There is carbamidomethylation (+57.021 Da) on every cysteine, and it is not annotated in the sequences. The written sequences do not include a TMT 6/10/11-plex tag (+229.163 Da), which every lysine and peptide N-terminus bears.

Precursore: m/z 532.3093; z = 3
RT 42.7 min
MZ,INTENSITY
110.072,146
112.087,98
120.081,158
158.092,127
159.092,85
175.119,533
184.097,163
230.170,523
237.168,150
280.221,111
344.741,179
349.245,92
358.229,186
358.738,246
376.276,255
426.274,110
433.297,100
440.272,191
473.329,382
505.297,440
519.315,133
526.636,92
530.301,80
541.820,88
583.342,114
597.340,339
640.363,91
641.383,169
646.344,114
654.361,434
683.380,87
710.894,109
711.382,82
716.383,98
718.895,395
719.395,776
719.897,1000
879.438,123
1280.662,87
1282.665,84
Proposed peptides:
1. KEYWQNLR: 0.99
Modifications: only the fixed ones | Formula: C68[13C]8H117N17[15N]2O18 | Theoretical neutral mass: 1593.9033 Da | Share of listed intensity explained: 35% | Bonds covered: 6 of 7 | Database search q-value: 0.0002 | From protein: Betaine--homocysteine S-methyltransferase 1 (Bhmt, O35490) | Residues: 349-356 | Protein's organism: Mus musculus | Observed mass: 1593.906 Da
Ions assigned: 112.087 = R-NH3 immonium | 158.092 = y1-NH3 | 159.092 = W immonium | 175.119 = y1 | 230.170 = intact tag | 358.738 = b2++ | 440.272 = b3++ | 526.636 = prec-NH3+++ | 530.301 = y4 | 597.340 = b5++ | 654.361 = b6++ | 710.894 = b7++ | 716.383 = y5 | 879.438 = y6

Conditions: Material from Mus musculus was analysed. Experimental condition: material: liver; extract: phosphopeptides (IMAC enrichment). Digestion: trypsin. Spectra from Q Exactive Plus, fragmentation method HCD.